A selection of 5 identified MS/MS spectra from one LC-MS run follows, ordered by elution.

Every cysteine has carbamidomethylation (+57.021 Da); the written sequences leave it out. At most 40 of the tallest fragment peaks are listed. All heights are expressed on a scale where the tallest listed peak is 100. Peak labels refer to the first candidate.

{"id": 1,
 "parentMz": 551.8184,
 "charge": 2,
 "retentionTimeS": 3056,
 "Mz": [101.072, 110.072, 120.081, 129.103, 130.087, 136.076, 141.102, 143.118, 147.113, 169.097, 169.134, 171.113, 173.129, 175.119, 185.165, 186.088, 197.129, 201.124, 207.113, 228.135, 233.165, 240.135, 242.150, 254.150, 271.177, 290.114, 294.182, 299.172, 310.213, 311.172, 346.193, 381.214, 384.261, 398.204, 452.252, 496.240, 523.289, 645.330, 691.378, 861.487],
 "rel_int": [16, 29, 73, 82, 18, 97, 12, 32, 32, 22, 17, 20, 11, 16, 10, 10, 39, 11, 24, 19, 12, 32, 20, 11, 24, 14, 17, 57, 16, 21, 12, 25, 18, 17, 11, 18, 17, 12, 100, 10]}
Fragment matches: 147.113 = y1; 294.182 = y2; 381.214 = y3; 452.252 = y4; 523.289 = y5; 691.378 = y7; 346.193 = y7(2+); 861.487 = y9; 242.150 = b3; 299.172 = b4; 129.103 = y1-18; 130.087 = y1-17; 101.072 = a2; 271.177 = a4; 240.135 = internal PAA; 311.172 = internal PAAA; 398.204 = internal PAAAS; 120.081 = F immonium
Sequence: GALGIPAAASFK
Match confidence: 99%
Bond coverage: 8 of 11
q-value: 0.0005

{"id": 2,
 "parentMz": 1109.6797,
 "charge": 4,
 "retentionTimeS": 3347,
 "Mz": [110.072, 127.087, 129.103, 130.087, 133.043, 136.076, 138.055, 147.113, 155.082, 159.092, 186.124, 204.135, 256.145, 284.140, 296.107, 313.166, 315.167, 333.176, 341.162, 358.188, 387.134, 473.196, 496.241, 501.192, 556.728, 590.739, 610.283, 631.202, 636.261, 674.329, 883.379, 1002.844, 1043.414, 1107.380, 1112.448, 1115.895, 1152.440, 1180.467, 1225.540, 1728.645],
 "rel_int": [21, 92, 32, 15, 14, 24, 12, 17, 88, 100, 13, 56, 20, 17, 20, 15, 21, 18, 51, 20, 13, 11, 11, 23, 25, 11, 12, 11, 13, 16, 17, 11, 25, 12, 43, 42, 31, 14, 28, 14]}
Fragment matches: 147.113 = y1; 204.135 = y2; 333.176 = y3; 496.241 = y4; 610.283 = y5; 883.379 = y8; 1043.414 = y9; 1180.467 = y10; 590.739 = y10(2+); 1002.844 = y16(2+); 1115.895 = y18(2+); 1152.440 = y28(3+); 155.082 = b2; 341.162 = b3; 501.192 = b4; 129.103 = y1-18; 130.087 = y1-17; 186.124 = y2-18; 315.167 = y3-18; 1107.380 = y18-17(2+); 127.087 = a2; 313.166 = a3; 473.196 = a4; 256.145 = internal PW-28; 284.140 = internal PW; 387.134 = internal PEC; 631.202 = internal PECED; 674.329 = internal PGTRFD; 110.072 = H immonium; 133.043 = C(cam) immonium; 136.076 = Y immonium; 159.092 = W immonium
Sequence: GPWCYTTDPGTRFDYCDIPECEDECMHCSGENYEGK
Match confidence: 90%
Bond coverage: 14 of 35
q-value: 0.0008
From protein: Plasminogen (PLG, A0A9L0SQ87)
Location: 228-263

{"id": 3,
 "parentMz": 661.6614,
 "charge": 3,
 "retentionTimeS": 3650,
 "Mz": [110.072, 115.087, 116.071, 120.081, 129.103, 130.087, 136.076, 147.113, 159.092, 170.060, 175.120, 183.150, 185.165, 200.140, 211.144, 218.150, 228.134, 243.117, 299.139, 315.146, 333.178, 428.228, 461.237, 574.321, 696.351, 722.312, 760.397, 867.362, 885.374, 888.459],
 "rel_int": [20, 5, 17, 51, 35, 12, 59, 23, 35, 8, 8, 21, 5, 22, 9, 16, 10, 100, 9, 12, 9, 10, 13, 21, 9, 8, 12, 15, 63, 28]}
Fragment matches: 147.113 = y1; 218.150 = y2; 333.178 = y3; 461.237 = y4; 574.321 = y5; 760.397 = y6; 888.459 = y8; 885.374 = b7; 129.103 = y1-18; 130.087 = y1-17; 200.140 = y2-18; 867.362 = b7-18; 299.139 = a2; 183.150 = internal PL-28; 211.144 = internal PL; 315.146 = internal GAW; 428.228 = internal WLQ; 136.076 = Y immonium; 159.092 = W immonium
Sequence: YYRESADPLGAWLQDAK
Match confidence: 99%
Bond coverage: 8 of 16
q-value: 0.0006
From protein: Plectin (PLEC, A0A9L0RSR0)
Location: 1441-1457

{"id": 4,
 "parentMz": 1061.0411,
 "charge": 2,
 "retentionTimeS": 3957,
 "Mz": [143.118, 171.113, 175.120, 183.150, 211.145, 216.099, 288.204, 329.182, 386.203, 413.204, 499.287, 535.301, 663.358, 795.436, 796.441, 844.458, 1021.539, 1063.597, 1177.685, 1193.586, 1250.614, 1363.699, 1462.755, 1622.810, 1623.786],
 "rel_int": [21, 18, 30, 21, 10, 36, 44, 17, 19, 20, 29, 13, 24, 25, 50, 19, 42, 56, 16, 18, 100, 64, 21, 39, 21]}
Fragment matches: 175.120 = y1; 535.301 = y4; 663.358 = y6; 1021.539 = y10; 1193.586 = y12; 1250.614 = y13; 1363.699 = y14; 1462.755 = y15; 1622.810 = y16; 171.113 = b2; 386.203 = b4; 499.287 = b5; 143.118 = a2; 216.099 = internal TN; 329.182 = internal ITN
Sequence: GITNLCVIGGDGSLTGANVFR
Match confidence: 99%
Bond coverage: 11 of 20
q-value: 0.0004
From protein: ATP-dependent 6-phosphofructokinase (PFKL, A0A9L0S0F5)
Location: 109-129

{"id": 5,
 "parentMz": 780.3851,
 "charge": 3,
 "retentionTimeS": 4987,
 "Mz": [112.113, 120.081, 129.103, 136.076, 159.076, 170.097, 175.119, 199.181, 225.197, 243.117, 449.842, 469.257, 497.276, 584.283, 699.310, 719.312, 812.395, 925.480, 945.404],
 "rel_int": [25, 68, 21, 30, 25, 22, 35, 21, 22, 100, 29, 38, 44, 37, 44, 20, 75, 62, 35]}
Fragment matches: 175.119 = y1; 469.257 = y3; 584.283 = y4; 699.310 = y5; 812.395 = y6; 925.480 = y7; 719.312 = b6; 945.404 = b8; 159.076 = a2; 120.081 = F immonium
Sequence: DAFDRNPELENLLLDDFFR
Match confidence: 90%
Bond coverage: 8 of 18
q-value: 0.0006

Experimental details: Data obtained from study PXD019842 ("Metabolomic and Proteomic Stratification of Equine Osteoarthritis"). The sample was taken from Equus caballus. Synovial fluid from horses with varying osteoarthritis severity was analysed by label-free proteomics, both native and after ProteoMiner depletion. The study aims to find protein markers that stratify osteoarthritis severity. Experimental condition: material: synovial fluid; extract: ProteoMiner depleted. Proteins were proteolysed with trypsin. The mass spectrometer was Q Exactive.